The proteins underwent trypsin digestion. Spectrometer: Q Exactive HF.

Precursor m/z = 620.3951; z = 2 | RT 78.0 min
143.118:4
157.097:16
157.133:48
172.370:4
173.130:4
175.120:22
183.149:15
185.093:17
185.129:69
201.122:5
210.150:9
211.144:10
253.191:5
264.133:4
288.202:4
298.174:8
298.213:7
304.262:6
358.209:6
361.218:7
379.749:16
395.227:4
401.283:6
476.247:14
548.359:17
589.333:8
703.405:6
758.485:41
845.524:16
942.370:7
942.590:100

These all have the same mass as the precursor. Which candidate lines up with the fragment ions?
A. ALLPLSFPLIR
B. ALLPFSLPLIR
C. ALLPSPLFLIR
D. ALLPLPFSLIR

The answer is C, ALLPSPLFLIR. Counting the matched b and y ions gives 7 for A, 7 for B, 10 for C and 7 for D.

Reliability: 99%
Assigned peaks:
157.097  PS-CO internal
157.133  a(2)
175.120  y(1)
183.149  LP-CO internal
185.093  PS internal
185.129  b(2)
211.144  LP internal
288.202  y(2)
298.174  LPS internal
298.213  b(3)
379.749  y(6) 2+
395.227  LPSP internal
401.283  y(3)
548.359  y(4)
758.485  y(6)
845.524  y(7)
942.590  y(8)